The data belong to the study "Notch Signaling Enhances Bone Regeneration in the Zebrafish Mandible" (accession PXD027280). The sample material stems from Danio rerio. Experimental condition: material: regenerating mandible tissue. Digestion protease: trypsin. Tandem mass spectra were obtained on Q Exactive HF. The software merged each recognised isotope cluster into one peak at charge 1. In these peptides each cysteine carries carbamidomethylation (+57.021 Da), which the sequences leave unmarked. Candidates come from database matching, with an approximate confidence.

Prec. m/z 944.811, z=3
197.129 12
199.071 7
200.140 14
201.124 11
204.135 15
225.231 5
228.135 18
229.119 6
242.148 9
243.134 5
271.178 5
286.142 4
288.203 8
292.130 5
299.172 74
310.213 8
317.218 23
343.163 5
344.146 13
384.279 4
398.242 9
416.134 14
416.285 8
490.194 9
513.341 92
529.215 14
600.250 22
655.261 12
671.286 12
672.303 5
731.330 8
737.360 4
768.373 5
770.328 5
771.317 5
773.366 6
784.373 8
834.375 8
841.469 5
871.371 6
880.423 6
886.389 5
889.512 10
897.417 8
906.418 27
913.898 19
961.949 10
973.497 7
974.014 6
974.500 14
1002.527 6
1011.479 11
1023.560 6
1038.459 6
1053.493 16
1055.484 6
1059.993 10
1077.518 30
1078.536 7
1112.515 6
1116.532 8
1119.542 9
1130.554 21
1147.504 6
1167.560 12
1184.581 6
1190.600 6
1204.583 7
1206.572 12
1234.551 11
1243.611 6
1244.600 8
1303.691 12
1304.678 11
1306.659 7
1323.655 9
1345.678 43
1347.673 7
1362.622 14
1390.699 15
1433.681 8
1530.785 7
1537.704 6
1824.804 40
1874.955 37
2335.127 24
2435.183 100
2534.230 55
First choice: GIQVTCEVAPHHLFLCEDNVPVIGK (confidence 0.99)
Formula: C125H198N34O37S2
Calculated monoisotopic mass: 2831.4099 Da
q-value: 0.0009
Protein: Multifunctional protein CAD (cad, A0A8M3AL15)
Measured neutral mass: 2831.411 Da
Order not shown by the fragments: G1-Q3, C6-V8, P10-L13, C16-E17, D18-V20, G24-K25
Fragment assignments:
| m/z | ion |
|---|---|
| 2435.183 | y21 |
| 513.341 | y5 |
| 299.172 | b3 |
| 2534.230 | y22 |
| 1874.955 | y16 |
| 317.218 | y3 |
| 1130.554 | y10 |
| 228.135 | internal-QV |
| 1390.699 | y12 |
| 204.135 | y2 |
| 200.140 | internal-QV-CO |
| 1167.560 | y20^2 |
| 197.129 | internal-VP |
| 201.124 | internal-VT |
| 242.148 | internal-IQ |
| 398.242 | b4 |
| 490.194 | internal-VTCE |
| 310.213 | internal-PVI |
| 416.285 | y4 |
| 1306.659 | b23-NH3^2 |
| 1078.536 | y19-H2O^2 |
| 973.497 | y17^2 |
| 1243.611 | y11 |
| 229.119 | internal-EV |
| 841.469 | y8 |
| 271.178 | a3 |